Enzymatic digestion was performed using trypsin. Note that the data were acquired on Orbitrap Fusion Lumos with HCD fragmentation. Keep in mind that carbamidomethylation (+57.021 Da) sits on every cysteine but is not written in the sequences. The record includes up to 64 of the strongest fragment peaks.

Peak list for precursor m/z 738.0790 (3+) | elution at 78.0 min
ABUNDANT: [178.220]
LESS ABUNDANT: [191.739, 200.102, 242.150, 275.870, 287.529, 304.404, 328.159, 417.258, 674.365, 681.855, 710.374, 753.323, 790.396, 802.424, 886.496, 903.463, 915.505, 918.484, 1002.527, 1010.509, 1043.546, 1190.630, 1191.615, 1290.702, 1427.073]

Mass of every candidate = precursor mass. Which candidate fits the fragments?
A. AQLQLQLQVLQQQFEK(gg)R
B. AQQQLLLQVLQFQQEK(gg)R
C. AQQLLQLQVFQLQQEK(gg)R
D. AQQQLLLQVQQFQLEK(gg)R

C, sequence AQQLLQLQVFQLQQEK(gg)R.

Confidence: secure, 99%
Fragment matches:
m/z 1190.630: y8
m/z 915.505: y6
m/z 802.424: y5
m/z 1043.546: y7
m/z 417.258: y2
m/z 200.102: b2
m/z 674.365: y4
m/z 886.496: y13++
m/z 328.159: b3